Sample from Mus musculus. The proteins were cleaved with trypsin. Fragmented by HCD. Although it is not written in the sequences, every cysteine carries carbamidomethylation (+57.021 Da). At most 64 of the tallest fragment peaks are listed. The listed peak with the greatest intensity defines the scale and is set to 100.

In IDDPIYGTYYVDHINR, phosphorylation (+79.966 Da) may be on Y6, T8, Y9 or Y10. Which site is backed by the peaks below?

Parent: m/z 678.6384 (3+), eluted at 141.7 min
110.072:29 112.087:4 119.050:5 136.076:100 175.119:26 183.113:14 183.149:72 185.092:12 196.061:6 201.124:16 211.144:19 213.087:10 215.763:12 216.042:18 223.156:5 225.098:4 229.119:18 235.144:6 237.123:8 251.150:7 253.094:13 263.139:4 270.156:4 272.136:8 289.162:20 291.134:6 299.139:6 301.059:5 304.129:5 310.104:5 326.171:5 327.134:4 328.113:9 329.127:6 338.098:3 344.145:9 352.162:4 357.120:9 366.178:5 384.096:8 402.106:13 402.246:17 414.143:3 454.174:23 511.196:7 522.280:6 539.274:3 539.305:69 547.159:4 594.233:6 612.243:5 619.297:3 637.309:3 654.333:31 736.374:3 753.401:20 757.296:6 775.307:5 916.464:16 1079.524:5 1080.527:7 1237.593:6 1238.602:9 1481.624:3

Y6 is the modified position, so the peptide reads IDDPIY(ph)GTYYVDHINR. On the basis of y10 2+ at 619.297 and y10 at 1237.593, the site that fits is Y6, not T8. y10 2+ at 619.297, y8 at 1079.524 and y10 at 1237.593 will fit Y6 but will not fit Y9. Localization to Y6 is in line with y7 at 916.464, y8 at 1079.524 and y10 at 1237.593; localization to Y10 is not.

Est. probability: 0.99
Fragment ions: y1 at 175.119 | y2 at 289.162 | y3 at 402.246 | y4 at 539.305 | y4 2+ at 270.156 | y5 at 654.333 | y6 at 753.401 | y7 at 916.464 | y8 at 1079.524 | y10 at 1237.593 | y10 2+ at 619.297 | b2 at 229.119 | b3 at 344.145 | y2-NH3 at 272.136 | y4-NH3 at 522.280 | y5-NH3 at 637.309 | y6-NH3 at 736.374 | a2 at 201.124 | int PI-CO at 183.149 | int DP-CO at 185.092 | int PI at 211.144 | int DP at 213.087 | int HI-CO at 223.156 | int DH-CO at 225.098 | int YV-CO at 235.144 | int HI at 251.150 | int DH at 253.094 | int YV at 263.139 | int YY-CO at 299.139 | int Y(ph)G at 301.059 | int DPI at 326.171 | int YY at 327.134 | int DDP at 328.113 | int IY(ph)-CO at 329.127 | int VDH at 352.162 | int IY(ph) at 357.120 | int DHI at 366.178 | int Y(ph)GT-H2O at 384.096 | int Y(ph)GT at 402.106 | int IY(ph)G at 414.143 | int PIY(ph) at 454.174 | int PIY(ph)G at 511.196 | int PIY(ph)GT at 612.243 | int PIY(ph)GTY at 775.307 | immonium H at 110.072 | immonium R-NH3 at 112.087 | immonium Y at 136.076 | immonium Y(ph) at 216.042 | y10 M+1 at 1238.602